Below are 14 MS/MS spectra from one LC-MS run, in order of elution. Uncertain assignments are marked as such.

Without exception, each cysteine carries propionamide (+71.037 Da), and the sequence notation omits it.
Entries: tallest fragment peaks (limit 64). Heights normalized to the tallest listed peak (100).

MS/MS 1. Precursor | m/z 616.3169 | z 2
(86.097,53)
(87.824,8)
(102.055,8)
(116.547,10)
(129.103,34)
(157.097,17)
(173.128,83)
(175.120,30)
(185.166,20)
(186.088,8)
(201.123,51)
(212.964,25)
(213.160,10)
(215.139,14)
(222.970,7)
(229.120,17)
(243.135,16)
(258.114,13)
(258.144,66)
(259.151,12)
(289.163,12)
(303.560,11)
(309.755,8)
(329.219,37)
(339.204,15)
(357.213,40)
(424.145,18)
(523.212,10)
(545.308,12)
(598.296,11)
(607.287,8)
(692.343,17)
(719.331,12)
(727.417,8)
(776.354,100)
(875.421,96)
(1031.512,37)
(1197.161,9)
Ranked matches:
  SIGVVGTAEENR 99%
Mods: none | Error: -1.0 ppm
Assigned peaks:
(86.097,53) = Imm-L/I
(87.824,8) = none
(102.055,8) = Imm-E
(116.547,10) = none
(129.103,34) = internal GV-CO
(157.097,17) = internal GV
(173.128,83) = a2
(175.120,30) = y1
(185.166,20) = none
(186.088,8) = none
(201.123,51) = b2
(212.964,25) = none
(213.160,10) = none
(215.139,14) = none
(222.970,7) = none
(229.120,17) = none
(243.135,16) = none
(258.114,13) = none
(258.144,66) = b3
(259.151,12) = none
(289.163,12) = y2
(303.560,11) = none
(309.755,8) = none
(329.219,37) = a4
(339.204,15) = b4-H2O
(357.213,40) = b4
(424.145,18) = none
(523.212,10) = none
(545.308,12) = none
(598.296,11) = none
(607.287,8) = none
(692.343,17) = none
(719.331,12) = y6
(727.417,8) = none
(776.354,100) = y7
(875.421,96) = y8
(1031.512,37) = y10
(1197.161,9) = none

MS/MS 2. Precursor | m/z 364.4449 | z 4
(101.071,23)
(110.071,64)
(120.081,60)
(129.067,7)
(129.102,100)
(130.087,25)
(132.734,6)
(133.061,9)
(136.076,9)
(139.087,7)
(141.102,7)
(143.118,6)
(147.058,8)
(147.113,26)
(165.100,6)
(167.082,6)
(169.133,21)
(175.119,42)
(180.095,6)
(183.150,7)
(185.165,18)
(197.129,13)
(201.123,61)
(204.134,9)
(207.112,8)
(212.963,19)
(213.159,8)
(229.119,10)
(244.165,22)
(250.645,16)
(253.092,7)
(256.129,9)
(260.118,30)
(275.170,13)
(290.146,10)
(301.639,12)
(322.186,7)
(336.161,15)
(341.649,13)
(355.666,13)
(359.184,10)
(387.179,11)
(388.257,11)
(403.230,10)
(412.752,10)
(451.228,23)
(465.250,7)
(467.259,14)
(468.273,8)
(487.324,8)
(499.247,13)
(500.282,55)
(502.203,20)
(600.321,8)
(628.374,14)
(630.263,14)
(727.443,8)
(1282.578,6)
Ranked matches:
  LLSDPRSGEPLDR 90%
Mods: none | Error: -1.4 ppm
Assigned peaks:
(101.071,23) = none
(110.071,64) = none
(120.081,60) = none
(129.067,7) = none
(129.102,100) = none
(130.087,25) = none
(132.734,6) = none
(133.061,9) = none
(136.076,9) = none
(139.087,7) = none
(141.102,7) = none
(143.118,6) = none
(147.058,8) = none
(147.113,26) = none
(165.100,6) = none
(167.082,6) = none
(169.133,21) = none
(175.119,42) = y1
(180.095,6) = none
(183.150,7) = none
(185.165,18) = none
(197.129,13) = none
(201.123,61) = none
(204.134,9) = none
(207.112,8) = none
(212.963,19) = none
(213.159,8) = none
(229.119,10) = none
(244.165,22) = none
(250.645,16) = y4²⁺
(253.092,7) = none
(256.129,9) = none
(260.118,30) = none
(275.170,13) = none
(290.146,10) = y2
(301.639,12) = none
(322.186,7) = none
(336.161,15) = none
(341.649,13) = none
(355.666,13) = none
(359.184,10) = none
(387.179,11) = none
(388.257,11) = none
(403.230,10) = y3
(412.752,10) = none
(451.228,23) = none
(465.250,7) = none
(467.259,14) = none
(468.273,8) = none
(487.324,8) = none
(499.247,13) = none
(500.282,55) = y4
(502.203,20) = none
(600.321,8) = none
(628.374,14) = none
(630.263,14) = none
(727.443,8) = none
(1282.578,6) = none

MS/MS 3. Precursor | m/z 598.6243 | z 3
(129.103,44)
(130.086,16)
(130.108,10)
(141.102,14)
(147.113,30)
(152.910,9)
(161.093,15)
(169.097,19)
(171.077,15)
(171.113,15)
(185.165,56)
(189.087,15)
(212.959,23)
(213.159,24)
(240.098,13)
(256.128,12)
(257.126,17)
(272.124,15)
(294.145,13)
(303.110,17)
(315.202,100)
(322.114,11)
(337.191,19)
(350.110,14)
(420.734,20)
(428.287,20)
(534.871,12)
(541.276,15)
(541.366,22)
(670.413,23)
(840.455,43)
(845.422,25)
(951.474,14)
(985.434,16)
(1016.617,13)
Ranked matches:
  STTCQQQM[Oxidation]QELLPAK as its M+1 isotope 90%
Mods: oxidation on M8 | Taxon: Bos taurus
Assigned peaks:
(129.103,44) = y1-H2O
(130.086,16) = y1-NH3
(130.108,10) = none
(141.102,14) = none
(147.113,30) = y1
(152.910,9) = none
(161.093,15) = a2
(169.097,19) = none
(171.077,15) = b2-H2O
(171.113,15) = none
(185.165,56) = none
(189.087,15) = b2
(212.959,23) = none
(213.159,24) = none
(240.098,13) = none
(256.128,12) = none
(257.126,17) = none
(272.124,15) = b3-H2O
(294.145,13) = none
(303.110,17) = none
(315.202,100) = y3
(322.114,11) = none
(337.191,19) = none
(350.110,14) = none
(420.734,20) = none
(428.287,20) = y4
(534.871,12) = none
(541.276,15) = none
(541.366,22) = y5
(670.413,23) = y6
(840.455,43) = none
(845.422,25) = none
(951.474,14) = none
(985.434,16) = none
(1016.617,13) = none

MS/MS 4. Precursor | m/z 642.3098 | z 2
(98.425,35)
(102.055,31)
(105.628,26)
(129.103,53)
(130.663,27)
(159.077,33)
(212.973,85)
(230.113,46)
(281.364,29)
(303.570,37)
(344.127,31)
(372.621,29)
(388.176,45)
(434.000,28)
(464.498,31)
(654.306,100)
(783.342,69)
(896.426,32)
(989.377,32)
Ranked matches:
  SATGALEGQM[Oxidation]FR 75%
Assigned peaks:
(98.425,35) = none
(102.055,31) = Imm-E
(105.628,26) = none
(129.103,53) = none
(130.663,27) = none
(159.077,33) = b2
(212.973,85) = none
(230.113,46) = internal ATG
(281.364,29) = none
(303.570,37) = none
(344.127,31) = none
(372.621,29) = none
(388.176,45) = b5
(434.000,28) = none
(464.498,31) = none
(654.306,100) = y5
(783.342,69) = y6
(896.426,32) = y7
(989.377,32) = none

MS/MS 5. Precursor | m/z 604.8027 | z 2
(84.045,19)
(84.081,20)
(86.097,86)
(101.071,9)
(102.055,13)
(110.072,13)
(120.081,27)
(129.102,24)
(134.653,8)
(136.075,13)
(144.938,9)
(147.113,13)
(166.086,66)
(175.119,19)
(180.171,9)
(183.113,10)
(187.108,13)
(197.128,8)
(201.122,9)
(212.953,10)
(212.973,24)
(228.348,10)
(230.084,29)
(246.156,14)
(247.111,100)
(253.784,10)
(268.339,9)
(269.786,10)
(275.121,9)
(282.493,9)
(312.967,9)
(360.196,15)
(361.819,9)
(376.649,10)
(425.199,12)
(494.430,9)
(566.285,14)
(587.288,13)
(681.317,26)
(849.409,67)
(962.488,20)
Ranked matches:
  VM[Oxidation]LPAN[Deamidated]SFQGK 95%
Mods: oxidation on M2 and deamidation on N6 | Error: +0.1 ppm | Taxon: Bos taurus
Assigned peaks:
(84.045,19) = Imm-Q-NH3
(84.081,20) = Imm-K-NH3
(86.097,86) = Imm-L/I
(101.071,9) = Imm-Q
(102.055,13) = none
(110.072,13) = none
(120.081,27) = Imm-F
(129.102,24) = y1-H2O
(134.653,8) = none
(136.075,13) = none
(144.938,9) = none
(147.113,13) = y1
(166.086,66) = none
(175.119,19) = none
(180.171,9) = none
(183.113,10) = b2-CH4SO
(187.108,13) = y2-NH3
(197.128,8) = none
(201.122,9) = none
(212.953,10) = none
(212.973,24) = none
(228.348,10) = none
(230.084,29) = none
(246.156,14) = none
(247.111,100) = b2
(253.784,10) = none
(268.339,9) = none
(269.786,10) = none
(275.121,9) = none
(282.493,9) = none
(312.967,9) = none
(360.196,15) = b3
(361.819,9) = none
(376.649,10) = none
(425.199,12) = none
(494.430,9) = none
(566.285,14) = y5
(587.288,13) = none
(681.317,26) = y6
(849.409,67) = y8
(962.488,20) = y9

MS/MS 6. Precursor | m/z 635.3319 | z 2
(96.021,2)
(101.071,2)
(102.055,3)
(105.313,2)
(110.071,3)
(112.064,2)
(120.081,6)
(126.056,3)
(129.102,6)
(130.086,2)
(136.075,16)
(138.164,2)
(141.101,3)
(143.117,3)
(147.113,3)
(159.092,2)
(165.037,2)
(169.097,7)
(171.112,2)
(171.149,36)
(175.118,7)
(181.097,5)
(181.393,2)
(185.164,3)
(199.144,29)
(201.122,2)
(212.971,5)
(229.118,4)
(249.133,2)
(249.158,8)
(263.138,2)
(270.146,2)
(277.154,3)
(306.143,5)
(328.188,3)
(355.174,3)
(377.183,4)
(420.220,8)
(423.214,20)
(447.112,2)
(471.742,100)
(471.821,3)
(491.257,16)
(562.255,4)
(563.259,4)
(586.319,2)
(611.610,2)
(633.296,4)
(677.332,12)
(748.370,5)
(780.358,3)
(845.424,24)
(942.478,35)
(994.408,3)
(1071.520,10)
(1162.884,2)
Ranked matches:
  VVEPPAWAGTSR 99%
Mods: none | Error: -1.6 ppm | Taxon: Bos taurus
Assigned peaks:
(96.021,2) = none
(101.071,2) = none
(102.055,3) = Imm-E
(105.313,2) = none
(110.071,3) = none
(112.064,2) = none
(120.081,6) = none
(126.056,3) = none
(129.102,6) = none
(130.086,2) = none
(136.075,16) = none
(138.164,2) = none
(141.101,3) = internal PA-CO
(143.117,3) = none
(147.113,3) = none
(159.092,2) = Imm-W
(165.037,2) = none
(169.097,7) = internal PA
(171.112,2) = none
(171.149,36) = a2
(175.118,7) = y1
(181.097,5) = none
(181.393,2) = none
(185.164,3) = none
(199.144,29) = b2
(201.122,2) = internal VE-CO
(212.971,5) = none
(229.118,4) = internal VE
(249.133,2) = none
(249.158,8) = none
(263.138,2) = none
(270.146,2) = none
(277.154,3) = none
(306.143,5) = none
(328.188,3) = b3
(355.174,3) = internal PAW
(377.183,4) = none
(420.220,8) = y4
(423.214,20) = y8²⁺
(447.112,2) = none
(471.742,100) = y9²⁺
(471.821,3) = none
(491.257,16) = y5
(562.255,4) = none
(563.259,4) = none
(586.319,2) = none
(611.610,2) = none
(633.296,4) = none
(677.332,12) = y6
(748.370,5) = y7
(780.358,3) = none
(845.424,24) = y8
(942.478,35) = y9
(994.408,3) = none
(1071.520,10) = y10
(1162.884,2) = none

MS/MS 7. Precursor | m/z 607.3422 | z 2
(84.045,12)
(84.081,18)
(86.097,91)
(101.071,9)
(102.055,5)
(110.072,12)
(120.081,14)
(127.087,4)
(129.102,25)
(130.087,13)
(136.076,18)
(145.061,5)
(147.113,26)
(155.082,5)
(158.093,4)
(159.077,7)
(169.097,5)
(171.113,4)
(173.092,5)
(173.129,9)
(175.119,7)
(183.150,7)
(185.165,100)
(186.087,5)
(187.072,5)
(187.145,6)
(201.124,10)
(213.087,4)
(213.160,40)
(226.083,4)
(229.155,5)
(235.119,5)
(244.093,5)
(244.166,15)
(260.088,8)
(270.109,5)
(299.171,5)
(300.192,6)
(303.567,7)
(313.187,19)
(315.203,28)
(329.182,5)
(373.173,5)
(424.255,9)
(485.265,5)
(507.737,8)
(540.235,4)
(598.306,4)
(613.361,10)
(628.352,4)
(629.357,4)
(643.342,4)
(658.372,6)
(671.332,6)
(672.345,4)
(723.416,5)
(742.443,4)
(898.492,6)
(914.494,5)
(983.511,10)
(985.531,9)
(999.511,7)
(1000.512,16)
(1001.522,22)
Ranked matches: no peptide assigned

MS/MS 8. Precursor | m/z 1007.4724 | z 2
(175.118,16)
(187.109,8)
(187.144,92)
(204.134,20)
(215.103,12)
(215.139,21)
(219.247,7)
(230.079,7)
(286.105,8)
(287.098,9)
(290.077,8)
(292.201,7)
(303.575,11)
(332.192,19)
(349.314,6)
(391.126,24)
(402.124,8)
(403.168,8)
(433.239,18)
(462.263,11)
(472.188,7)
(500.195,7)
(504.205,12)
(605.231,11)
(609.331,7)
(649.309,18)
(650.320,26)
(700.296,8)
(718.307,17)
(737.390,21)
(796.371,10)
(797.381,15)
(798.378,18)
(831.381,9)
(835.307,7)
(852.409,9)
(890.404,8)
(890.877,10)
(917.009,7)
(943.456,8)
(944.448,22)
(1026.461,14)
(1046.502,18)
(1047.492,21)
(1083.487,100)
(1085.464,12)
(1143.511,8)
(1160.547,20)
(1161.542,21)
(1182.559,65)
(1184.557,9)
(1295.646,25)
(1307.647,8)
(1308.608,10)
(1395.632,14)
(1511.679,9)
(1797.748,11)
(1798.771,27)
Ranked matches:
  DVTCDLIVGCDGAFSTVR as its M+1 isotope 99%
Mods: only the fixed ones | Taxon: Bos taurus
Assigned peaks:
(175.118,16) = y1
(187.109,8) = a2
(187.144,92) = none
(204.134,20) = none
(215.103,12) = b2
(215.139,21) = none
(219.247,7) = none
(230.079,7) = none
(286.105,8) = none
(287.098,9) = none
(290.077,8) = none
(292.201,7) = none
(303.575,11) = none
(332.192,19) = none
(349.314,6) = none
(391.126,24) = internal TCD
(402.124,8) = none
(403.168,8) = none
(433.239,18) = none
(462.263,11) = y4
(472.188,7) = b4-H2O
(500.195,7) = none
(504.205,12) = none
(605.231,11) = b5
(609.331,7) = y5
(649.309,18) = none
(650.320,26) = none
(700.296,8) = b6-H2O
(718.307,17) = b6
(737.390,21) = y7
(796.371,10) = none
(797.381,15) = none
(798.378,18) = none
(831.381,9) = b7
(835.307,7) = none
(852.409,9) = y8
(890.404,8) = none
(890.877,10) = none
(917.009,7) = none
(943.456,8) = none
(944.448,22) = none
(1026.461,14) = y9
(1046.502,18) = none
(1047.492,21) = none
(1083.487,100) = y10
(1085.464,12) = none
(1143.511,8) = b10-H2O
(1160.547,20) = none
(1161.542,21) = b10
(1182.559,65) = y11
(1184.557,9) = none
(1295.646,25) = y12
(1307.647,8) = none
(1308.608,10) = none
(1395.632,14) = none
(1511.679,9) = none
(1797.748,11) = none
(1798.771,27) = none

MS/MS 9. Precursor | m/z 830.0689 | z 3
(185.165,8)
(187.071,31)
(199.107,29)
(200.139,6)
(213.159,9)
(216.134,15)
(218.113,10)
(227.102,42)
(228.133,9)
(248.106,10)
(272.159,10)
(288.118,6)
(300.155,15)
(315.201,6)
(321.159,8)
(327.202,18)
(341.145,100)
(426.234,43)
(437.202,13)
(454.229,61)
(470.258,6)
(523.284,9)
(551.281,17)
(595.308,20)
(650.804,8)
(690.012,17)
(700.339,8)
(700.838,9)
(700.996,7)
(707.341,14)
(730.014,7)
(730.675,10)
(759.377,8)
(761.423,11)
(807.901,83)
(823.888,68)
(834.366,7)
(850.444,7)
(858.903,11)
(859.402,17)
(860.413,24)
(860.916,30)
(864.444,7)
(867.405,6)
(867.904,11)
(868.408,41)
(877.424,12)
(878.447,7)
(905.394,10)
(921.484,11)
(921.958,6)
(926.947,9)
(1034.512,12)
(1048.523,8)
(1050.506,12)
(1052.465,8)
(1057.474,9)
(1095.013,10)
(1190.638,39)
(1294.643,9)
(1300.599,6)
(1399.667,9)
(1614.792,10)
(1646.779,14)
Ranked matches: unidentified

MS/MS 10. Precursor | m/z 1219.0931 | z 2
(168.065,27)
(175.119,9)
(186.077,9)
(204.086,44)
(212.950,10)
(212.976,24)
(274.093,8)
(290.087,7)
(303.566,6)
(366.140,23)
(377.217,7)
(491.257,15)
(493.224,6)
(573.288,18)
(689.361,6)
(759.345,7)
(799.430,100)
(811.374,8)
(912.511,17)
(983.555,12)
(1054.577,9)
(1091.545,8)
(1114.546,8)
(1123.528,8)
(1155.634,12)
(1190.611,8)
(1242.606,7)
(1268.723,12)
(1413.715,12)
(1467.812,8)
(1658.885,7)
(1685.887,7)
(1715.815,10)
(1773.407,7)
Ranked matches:
  ASCSDSEFAQALTAALPPESLTR as its M+1 isotope 90%
Mods: only the fixed ones | Taxon: Bos taurus
Assigned peaks:
(168.065,27) = none
(175.119,9) = y1
(186.077,9) = none
(204.086,44) = none
(212.950,10) = none
(212.976,24) = none
(274.093,8) = none
(290.087,7) = none
(303.566,6) = none
(366.140,23) = none
(377.217,7) = none
(491.257,15) = none
(493.224,6) = none
(573.288,18) = none
(689.361,6) = none
(759.345,7) = none
(799.430,100) = y7
(811.374,8) = none
(912.511,17) = y8
(983.555,12) = y9
(1054.577,9) = y10
(1091.545,8) = none
(1114.546,8) = none
(1123.528,8) = none
(1155.634,12) = y11
(1190.611,8) = none
(1242.606,7) = none
(1268.723,12) = y12
(1413.715,12) = none
(1467.812,8) = y14
(1658.885,7) = none
(1685.887,7) = none
(1715.815,10) = none
(1773.407,7) = none

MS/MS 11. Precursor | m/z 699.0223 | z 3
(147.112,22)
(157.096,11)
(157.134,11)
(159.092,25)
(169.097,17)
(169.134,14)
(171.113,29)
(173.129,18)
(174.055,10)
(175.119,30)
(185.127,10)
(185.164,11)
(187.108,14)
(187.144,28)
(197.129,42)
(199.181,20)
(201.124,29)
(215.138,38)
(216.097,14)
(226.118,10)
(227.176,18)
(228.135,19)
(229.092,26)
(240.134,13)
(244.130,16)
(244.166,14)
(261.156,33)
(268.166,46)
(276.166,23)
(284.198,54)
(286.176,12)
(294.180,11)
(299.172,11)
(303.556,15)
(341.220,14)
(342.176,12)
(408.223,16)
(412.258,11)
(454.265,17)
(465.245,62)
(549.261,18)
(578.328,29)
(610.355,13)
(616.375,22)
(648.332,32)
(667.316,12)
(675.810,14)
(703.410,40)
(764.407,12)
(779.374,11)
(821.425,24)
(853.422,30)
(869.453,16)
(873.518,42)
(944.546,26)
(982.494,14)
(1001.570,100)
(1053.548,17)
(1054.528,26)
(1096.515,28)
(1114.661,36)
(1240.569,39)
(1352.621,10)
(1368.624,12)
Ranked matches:
  LTAVSVGVQGSGW[Dioxidation]GWLGFNK 80%
  LTAVSVGVQGSGWGW[Dioxidation]LGFNK 5%
Taxon: Bos taurus
Assigned peaks for the first candidate:
(147.112,22) = y1
(157.096,11) = none
(157.134,11) = none
(159.092,25) = Imm-W
(169.097,17) = none
(169.134,14) = none
(171.113,29) = none
(173.129,18) = none
(174.055,10) = none
(175.119,30) = none
(185.127,10) = none
(185.164,11) = none
(187.108,14) = none
(187.144,28) = a2
(197.129,42) = b2-H2O
(199.181,20) = none
(201.124,29) = none
(215.138,38) = b2
(216.097,14) = none
(226.118,10) = none
(227.176,18) = none
(228.135,19) = none
(229.092,26) = none
(240.134,13) = none
(244.130,16) = y2-NH3
(244.166,14) = none
(261.156,33) = y2
(268.166,46) = b3-H2O
(276.166,23) = none
(284.198,54) = none
(286.176,12) = b3
(294.180,11) = none
(299.172,11) = none
(303.556,15) = none
(341.220,14) = none
(342.176,12) = internal GVQG
(408.223,16) = y3
(412.258,11) = none
(454.265,17) = b5-H2O
(465.245,62) = y4
(549.261,18) = none
(578.328,29) = y5
(610.355,13) = b7-H2O
(616.375,22) = none
(648.332,32) = none
(667.316,12) = none
(675.810,14) = y12-H2O²⁺
(703.410,40) = none
(764.407,12) = y6
(779.374,11) = none
(821.425,24) = y7
(853.422,30) = none
(869.453,16) = none
(873.518,42) = none
(944.546,26) = none
(982.494,14) = y19-H2O²⁺
(1001.570,100) = none
(1053.548,17) = none
(1054.528,26) = none
(1096.515,28) = y9
(1114.661,36) = none
(1240.569,39) = y11
(1352.621,10) = none
(1368.624,12) = y12

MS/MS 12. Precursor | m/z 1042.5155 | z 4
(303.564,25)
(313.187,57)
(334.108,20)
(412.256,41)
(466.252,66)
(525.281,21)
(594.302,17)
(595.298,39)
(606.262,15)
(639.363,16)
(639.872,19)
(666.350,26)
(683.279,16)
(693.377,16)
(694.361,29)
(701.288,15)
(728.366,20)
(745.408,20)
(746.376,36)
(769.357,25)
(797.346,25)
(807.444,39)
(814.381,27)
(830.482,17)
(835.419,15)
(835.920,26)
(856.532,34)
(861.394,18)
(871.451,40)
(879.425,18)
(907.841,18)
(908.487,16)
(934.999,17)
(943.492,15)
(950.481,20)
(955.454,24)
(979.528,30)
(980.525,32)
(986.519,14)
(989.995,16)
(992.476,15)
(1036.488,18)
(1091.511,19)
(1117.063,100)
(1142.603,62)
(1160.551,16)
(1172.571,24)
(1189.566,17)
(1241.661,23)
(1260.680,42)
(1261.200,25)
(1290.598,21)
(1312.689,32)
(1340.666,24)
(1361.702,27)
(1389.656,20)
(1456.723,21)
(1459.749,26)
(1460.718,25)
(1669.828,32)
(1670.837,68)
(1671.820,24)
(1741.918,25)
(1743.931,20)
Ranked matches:
  ALQVYGLDSQCWGVNVQPYSGSPANFAVYTALVEPHGR as its M+2 isotope 85%
Mods: only the fixed ones | Taxon: Bos taurus
Assigned peaks:
(303.564,25) = none
(313.187,57) = b3
(334.108,20) = none
(412.256,41) = b4
(466.252,66) = y4
(525.281,21) = y14³⁺
(594.302,17) = none
(595.298,39) = y5
(606.262,15) = none
(639.363,16) = none
(639.872,19) = none
(666.350,26) = none
(683.279,16) = none
(693.377,16) = none
(694.361,29) = y6
(701.288,15) = none
(728.366,20) = none
(745.408,20) = none
(746.376,36) = none
(769.357,25) = none
(797.346,25) = none
(807.444,39) = y7
(814.381,27) = none
(830.482,17) = none
(835.419,15) = none
(835.920,26) = none
(856.532,34) = none
(861.394,18) = none
(871.451,40) = y16²⁺
(879.425,18) = none
(907.841,18) = none
(908.487,16) = none
(934.999,17) = none
(943.492,15) = y18²⁺
(950.481,20) = none
(955.454,24) = none
(979.528,30) = y9
(980.525,32) = y9 iso1
(986.519,14) = none
(989.995,16) = none
(992.476,15) = none
(1036.488,18) = none
(1091.511,19) = none
(1117.063,100) = y21²⁺
(1142.603,62) = y10
(1160.551,16) = none
(1172.571,24) = y22-NH3²⁺
(1189.566,17) = none
(1241.661,23) = y11
(1260.680,42) = none
(1261.200,25) = none
(1290.598,21) = none
(1312.689,32) = y12
(1340.666,24) = none
(1361.702,27) = none
(1389.656,20) = none
(1456.723,21) = none
(1459.749,26) = y13
(1460.718,25) = none
(1669.828,32) = none
(1670.837,68) = none
(1671.820,24) = none
(1741.918,25) = y16
(1743.931,20) = none

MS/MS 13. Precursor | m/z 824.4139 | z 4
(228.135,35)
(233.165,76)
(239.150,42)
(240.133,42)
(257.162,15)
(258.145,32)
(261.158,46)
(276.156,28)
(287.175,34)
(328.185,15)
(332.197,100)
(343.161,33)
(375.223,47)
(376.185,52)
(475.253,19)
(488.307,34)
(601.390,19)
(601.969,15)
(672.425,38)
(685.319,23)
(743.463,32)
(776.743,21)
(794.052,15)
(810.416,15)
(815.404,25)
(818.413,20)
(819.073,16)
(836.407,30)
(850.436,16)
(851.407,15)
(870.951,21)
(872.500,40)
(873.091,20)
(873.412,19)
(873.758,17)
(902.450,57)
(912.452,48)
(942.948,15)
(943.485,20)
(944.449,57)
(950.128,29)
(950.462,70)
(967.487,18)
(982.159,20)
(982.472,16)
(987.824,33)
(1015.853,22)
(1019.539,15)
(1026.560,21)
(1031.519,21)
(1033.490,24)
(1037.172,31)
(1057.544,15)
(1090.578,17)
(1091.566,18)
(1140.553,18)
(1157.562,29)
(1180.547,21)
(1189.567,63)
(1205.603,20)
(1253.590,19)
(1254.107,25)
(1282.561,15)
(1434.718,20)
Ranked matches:
  ALFLDVQKPSQDEW[Oxidation]GKTQDAMEASLLVEK as its M+2 isotope 95%
Mods: oxidation on W14 | Taxon: Bos taurus
Assigned peaks:
(228.135,35) = none
(233.165,76) = none
(239.150,42) = none
(240.133,42) = none
(257.162,15) = none
(258.145,32) = y2-H2O
(261.158,46) = none
(276.156,28) = y2
(287.175,34) = none
(328.185,15) = internal LDV
(332.197,100) = b3
(343.161,33) = internal DVQ
(375.223,47) = y3
(376.185,52) = internal FLD
(475.253,19) = internal FLDV
(488.307,34) = y4
(601.390,19) = y5
(601.969,15) = none
(672.425,38) = none
(685.319,23) = none
(743.463,32) = none
(776.743,21) = none
(794.052,15) = none
(810.416,15) = y15²⁺
(815.404,25) = none
(818.413,20) = none
(819.073,16) = none
(836.407,30) = none
(850.436,16) = none
(851.407,15) = none
(870.951,21) = none
(872.500,40) = none
(873.091,20) = none
(873.412,19) = none
(873.758,17) = none
(902.450,57) = y16-H2O²⁺
(912.452,48) = none
(942.948,15) = none
(943.485,20) = none
(944.449,57) = none
(950.128,29) = y25³⁺
(950.462,70) = y25³⁺ iso1
(967.487,18) = none
(982.159,20) = none
(982.472,16) = none
(987.824,33) = y26³⁺
(1015.853,22) = none
(1019.539,15) = y9
(1026.560,21) = none
(1031.519,21) = none
(1033.490,24) = y18²⁺
(1037.172,31) = none
(1057.544,15) = none
(1090.578,17) = y10
(1091.566,18) = none
(1140.553,18) = none
(1157.562,29) = none
(1180.547,21) = y21-H2O²⁺
(1189.567,63) = y21²⁺
(1205.603,20) = y11
(1253.590,19) = y22²⁺
(1254.107,25) = none
(1282.561,15) = none
(1434.718,20) = y13

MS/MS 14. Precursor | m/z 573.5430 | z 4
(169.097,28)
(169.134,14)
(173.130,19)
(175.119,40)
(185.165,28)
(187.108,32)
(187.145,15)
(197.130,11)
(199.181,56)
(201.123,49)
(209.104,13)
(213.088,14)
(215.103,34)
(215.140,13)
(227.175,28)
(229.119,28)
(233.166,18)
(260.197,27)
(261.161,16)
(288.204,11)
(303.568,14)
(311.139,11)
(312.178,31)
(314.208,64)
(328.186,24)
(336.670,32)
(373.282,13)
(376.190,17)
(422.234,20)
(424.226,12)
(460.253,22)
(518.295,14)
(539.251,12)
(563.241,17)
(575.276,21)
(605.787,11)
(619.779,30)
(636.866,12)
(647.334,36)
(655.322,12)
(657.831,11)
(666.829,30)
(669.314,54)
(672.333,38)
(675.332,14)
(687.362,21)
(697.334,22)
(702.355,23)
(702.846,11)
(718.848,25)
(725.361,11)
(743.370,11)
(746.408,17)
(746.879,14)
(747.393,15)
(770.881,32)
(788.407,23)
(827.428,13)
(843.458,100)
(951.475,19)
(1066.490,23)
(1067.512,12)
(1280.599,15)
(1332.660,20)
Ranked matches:
  VDLFYLHAPD[Dehydrated]HGTPVEETLR 45%
  VDLFYLHAPDHGT[Dehydrated]PVEETLR 40%
Taxon: Bos taurus
Assigned peaks for the first candidate:
(169.097,28) = none
(169.134,14) = none
(173.130,19) = none
(175.119,40) = y1
(185.165,28) = none
(187.108,32) = a2
(187.145,15) = none
(197.130,11) = none
(199.181,56) = none
(201.123,49) = none
(209.104,13) = none
(213.088,14) = none
(215.103,34) = b2
(215.140,13) = none
(227.175,28) = none
(229.119,28) = none
(233.166,18) = none
(260.197,27) = none
(261.161,16) = none
(288.204,11) = y2
(303.568,14) = none
(311.139,11) = none
(312.178,31) = none
(314.208,64) = none
(328.186,24) = b3
(336.670,32) = none
(373.282,13) = none
(376.190,17) = internal DLF
(422.234,20) = y7²⁺
(424.226,12) = internal LFY
(460.253,22) = none
(518.295,14) = y4
(539.251,12) = internal DLFY
(563.241,17) = none
(575.276,21) = none
(605.787,11) = none
(619.779,30) = none
(636.866,12) = none
(647.334,36) = y5
(655.322,12) = y17³⁺
(657.831,11) = y12-H2O²⁺
(666.829,30) = y12²⁺
(669.314,54) = none
(672.333,38) = none
(675.332,14) = none
(687.362,21) = none
(697.334,22) = none
(702.355,23) = y13²⁺
(702.846,11) = none
(718.848,25) = none
(725.361,11) = none
(743.370,11) = none
(746.408,17) = y6
(746.879,14) = none
(747.393,15) = none
(770.881,32) = y14²⁺
(788.407,23) = none
(827.428,13) = y15²⁺
(843.458,100) = y7
(951.475,19) = none
(1066.490,23) = none
(1067.512,12) = none
(1280.599,15) = none
(1332.660,20) = y12

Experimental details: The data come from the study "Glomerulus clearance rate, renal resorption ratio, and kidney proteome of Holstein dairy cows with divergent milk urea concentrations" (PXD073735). Sample species: Bos taurus. Sample conditions: strain: German Holstein; material: kidney cortex and medulla; medium: total mixed ration, 15% crude protein. The protein sample was treated with trypsin for digestion. Tandem mass spectra were obtained on Q Exactive HF.